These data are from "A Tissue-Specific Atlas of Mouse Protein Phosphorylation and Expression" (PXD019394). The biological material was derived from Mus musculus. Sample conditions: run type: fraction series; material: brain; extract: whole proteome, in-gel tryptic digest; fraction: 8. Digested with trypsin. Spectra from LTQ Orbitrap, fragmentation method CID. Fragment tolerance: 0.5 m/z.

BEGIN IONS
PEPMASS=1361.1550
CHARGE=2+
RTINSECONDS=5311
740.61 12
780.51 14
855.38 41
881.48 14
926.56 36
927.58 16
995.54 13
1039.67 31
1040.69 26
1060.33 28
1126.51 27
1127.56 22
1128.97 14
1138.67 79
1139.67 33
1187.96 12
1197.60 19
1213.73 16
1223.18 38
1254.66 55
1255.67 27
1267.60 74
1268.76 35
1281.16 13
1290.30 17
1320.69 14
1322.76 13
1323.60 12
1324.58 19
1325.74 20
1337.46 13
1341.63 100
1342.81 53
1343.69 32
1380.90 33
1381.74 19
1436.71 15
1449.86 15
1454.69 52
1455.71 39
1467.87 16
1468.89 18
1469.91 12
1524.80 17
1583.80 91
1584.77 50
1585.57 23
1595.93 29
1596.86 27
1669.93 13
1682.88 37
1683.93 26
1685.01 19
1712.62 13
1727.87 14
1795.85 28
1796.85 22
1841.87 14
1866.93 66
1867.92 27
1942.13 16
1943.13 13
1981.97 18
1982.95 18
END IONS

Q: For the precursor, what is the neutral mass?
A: Evaluating 2 × (m/z − 1.00728) gives 2720.295 Da.

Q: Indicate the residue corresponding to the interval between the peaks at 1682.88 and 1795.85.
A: For a gap of 112.97, the match is leucine or isoleucine (L/I), with residue mass 113.08.

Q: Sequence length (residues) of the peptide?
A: A total of 26 residues.

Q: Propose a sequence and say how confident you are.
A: FEALAAHDALVELSGAMNTAAC(cam)SLMK - 99%

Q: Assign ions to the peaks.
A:
  780.51 y_7
  881.48 y_8
  995.54 y_9
  1126.51 y_10
  1197.60 y_11
  1254.66 y_12
  1341.63 y_13
  1454.69 y_14
  1583.80 y_15
  1682.88 y_16
  1795.85 y_17
  1866.93 y_18
  1981.97 y_19
  1060.33 y_20²⁺
  1187.96 y_23²⁺
  1223.18 y_24²⁺
  740.61 b_7
  855.38 b_8
  926.56 b_9
  1039.67 b_10
  1138.67 b_11
  1267.60 b_12
  1380.90 b_13
  1467.87 b_14
  1524.80 b_15
  1595.93 b_16
  1942.13 b_19
  1324.58 y_13-NH3
  1436.71 y_14-H2O
  1449.86 b_14-H2O
  927.58 b_9 isotope
  1127.56 y_10 isotope
  1139.67 b_11 isotope
  1255.67 y_12 isotope
  1268.76 b_12 isotope
  1325.74 y_13-NH3 isotope
  1342.81 y_13 isotope
  1381.74 b_13 isotope
  1455.71 y_14 isotope
  1468.89 b_14 isotope
  1584.77 y_15 isotope
  1596.86 b_16 isotope
  1683.93 y_16 isotope
  1796.85 y_17 isotope
  1867.92 y_18 isotope
  1943.13 b_19 isotope
  1982.95 y_19 isotope

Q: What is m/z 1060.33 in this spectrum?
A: What appears at m/z 1060.33 is y_20²⁺, namely the last 20 residues (HDALVELSGAMNTAACSLMK), charge 2+.

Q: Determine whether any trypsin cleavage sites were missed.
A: No site was missed.